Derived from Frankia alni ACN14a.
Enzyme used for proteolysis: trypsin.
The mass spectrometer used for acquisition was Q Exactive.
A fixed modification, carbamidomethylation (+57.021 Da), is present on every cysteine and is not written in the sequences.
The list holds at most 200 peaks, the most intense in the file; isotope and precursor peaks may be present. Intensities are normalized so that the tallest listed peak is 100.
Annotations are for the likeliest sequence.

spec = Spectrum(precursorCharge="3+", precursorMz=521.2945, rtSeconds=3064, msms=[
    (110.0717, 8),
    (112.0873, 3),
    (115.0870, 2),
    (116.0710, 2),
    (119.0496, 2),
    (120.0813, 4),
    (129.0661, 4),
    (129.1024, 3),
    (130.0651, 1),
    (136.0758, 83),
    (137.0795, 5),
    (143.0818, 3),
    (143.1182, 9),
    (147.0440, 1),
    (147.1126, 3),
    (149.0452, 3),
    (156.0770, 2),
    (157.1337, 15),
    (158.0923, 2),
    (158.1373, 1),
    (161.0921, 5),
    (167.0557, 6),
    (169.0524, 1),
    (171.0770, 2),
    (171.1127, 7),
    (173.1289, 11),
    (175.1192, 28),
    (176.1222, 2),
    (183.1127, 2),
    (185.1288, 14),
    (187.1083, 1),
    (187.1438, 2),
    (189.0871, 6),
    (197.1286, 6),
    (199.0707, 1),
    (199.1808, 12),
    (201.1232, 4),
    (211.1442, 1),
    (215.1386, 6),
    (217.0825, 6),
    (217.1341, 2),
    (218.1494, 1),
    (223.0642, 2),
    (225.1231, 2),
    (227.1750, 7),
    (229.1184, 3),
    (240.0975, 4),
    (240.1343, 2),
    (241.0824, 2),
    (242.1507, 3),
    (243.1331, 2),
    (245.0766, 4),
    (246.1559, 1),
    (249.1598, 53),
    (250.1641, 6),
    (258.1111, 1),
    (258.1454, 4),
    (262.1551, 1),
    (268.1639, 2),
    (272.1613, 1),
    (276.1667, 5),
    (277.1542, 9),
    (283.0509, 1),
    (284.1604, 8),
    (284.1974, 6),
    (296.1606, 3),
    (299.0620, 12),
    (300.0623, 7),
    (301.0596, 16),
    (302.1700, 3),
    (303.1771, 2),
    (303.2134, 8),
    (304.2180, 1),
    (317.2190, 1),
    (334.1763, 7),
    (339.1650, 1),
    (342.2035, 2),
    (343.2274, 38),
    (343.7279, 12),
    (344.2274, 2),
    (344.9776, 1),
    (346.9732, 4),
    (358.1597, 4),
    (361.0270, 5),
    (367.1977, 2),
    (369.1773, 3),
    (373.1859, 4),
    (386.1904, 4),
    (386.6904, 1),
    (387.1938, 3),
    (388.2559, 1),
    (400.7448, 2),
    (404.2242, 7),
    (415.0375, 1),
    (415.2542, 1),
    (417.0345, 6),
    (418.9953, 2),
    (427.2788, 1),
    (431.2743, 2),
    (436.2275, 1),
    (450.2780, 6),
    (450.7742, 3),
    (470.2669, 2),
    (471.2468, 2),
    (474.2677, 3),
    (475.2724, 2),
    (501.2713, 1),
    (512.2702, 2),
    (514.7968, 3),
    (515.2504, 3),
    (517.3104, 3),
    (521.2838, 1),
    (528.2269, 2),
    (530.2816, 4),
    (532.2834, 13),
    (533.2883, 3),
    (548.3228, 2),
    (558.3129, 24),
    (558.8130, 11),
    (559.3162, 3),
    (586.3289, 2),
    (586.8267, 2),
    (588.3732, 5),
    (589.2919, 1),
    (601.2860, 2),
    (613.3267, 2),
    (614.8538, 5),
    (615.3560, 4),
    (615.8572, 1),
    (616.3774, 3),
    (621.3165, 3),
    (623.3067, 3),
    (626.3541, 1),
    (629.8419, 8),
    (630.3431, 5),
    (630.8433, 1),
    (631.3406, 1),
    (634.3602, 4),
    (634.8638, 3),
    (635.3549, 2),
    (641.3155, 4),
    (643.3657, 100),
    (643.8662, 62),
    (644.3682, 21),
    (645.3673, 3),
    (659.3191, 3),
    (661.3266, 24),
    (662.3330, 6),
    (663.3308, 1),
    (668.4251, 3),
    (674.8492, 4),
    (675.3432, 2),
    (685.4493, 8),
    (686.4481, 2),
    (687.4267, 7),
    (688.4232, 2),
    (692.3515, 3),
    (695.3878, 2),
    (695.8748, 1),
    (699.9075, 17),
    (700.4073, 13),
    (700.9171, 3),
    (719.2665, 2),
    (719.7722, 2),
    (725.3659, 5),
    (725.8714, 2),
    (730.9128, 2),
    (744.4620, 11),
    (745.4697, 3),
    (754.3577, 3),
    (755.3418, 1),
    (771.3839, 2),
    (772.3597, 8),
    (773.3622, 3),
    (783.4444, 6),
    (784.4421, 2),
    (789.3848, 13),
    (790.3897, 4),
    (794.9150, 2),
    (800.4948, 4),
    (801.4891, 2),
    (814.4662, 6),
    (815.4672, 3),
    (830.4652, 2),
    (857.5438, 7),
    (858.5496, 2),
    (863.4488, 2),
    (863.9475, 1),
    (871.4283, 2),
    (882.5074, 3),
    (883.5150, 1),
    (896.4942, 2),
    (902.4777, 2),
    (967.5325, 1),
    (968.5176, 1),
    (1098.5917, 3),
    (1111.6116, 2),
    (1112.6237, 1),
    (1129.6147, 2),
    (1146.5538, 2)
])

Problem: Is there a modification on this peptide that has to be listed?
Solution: No reportable modification.

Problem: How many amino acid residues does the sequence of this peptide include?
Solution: It contains 14 residues.

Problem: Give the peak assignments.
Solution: y1+ = 175.1192; y6+ = 685.4493; y6++ = 343.2274; y7++ = 400.7448; y8++ = 450.2780; y9++ = 514.7968; y10++ = 558.3129; y11++ = 614.8538; y12++ = 643.3657; y13++ = 699.9075; b2+ = 277.1542; b3+ = 334.1763; y1-NH3+ = 158.0923; y3-NH3+ = 427.2788; y6-NH3+ = 668.4251; y7-NH3+ = 783.4444; y10-NH3+ = 1098.5917; y12-H2O++ = 634.3602; a2+ = 249.1598; int GA = 129.0661; int LG-CO = 143.1182; int AL-CO = 157.1337; int LG = 171.1127; int LS-CO = 173.1289; int LS-H2O = 183.1127; int AL = 185.1288; int SE-H2O = 199.0707; int LL-CO = 199.1808; int LS = 201.1232; int SE = 217.0825; int LL = 227.1750; int EV = 229.1184; int GLS-H2O = 240.1343; int GAL = 242.1507; int GLS = 258.1454; int LGL = 284.1974; immonium R-NH3 = 112.0873; immonium Y = 136.0758; immonium Y M+1 = 137.0795; int AL-CO M+1 = 158.1373; y1+ M+1 = 176.1222; a2+ M+1 = 250.1641; y6++ M+1 = 343.7279; y6++ M+2 = 344.2274; y10++ M+1 = 558.8130; y10++ M+2 = 559.3162; y11++ M+1 = 615.3560; y11++ M+2 = 615.8572; y12-H2O++ M+1 = 634.8638; y12++ M+1 = 643.8662; y12++ M+2 = 644.3682; y6+ M+1 = 686.4481; y13++ M+1 = 700.4073; y7-NH3+ M+1 = 784.4421

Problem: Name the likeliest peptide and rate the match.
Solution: YLGLSEVDGALLRR, 0.99
Probably co-isolated: TSLLDELQEQQTR (3+), giving b2+ = 189.0871; y2+ = 276.1667; b3+ = 302.1700; y3+ = 404.2242; b4+ = 415.2542; b5+ = 530.2816; y4+ = 532.2834; y5+ = 661.3266; y6+ = 789.3848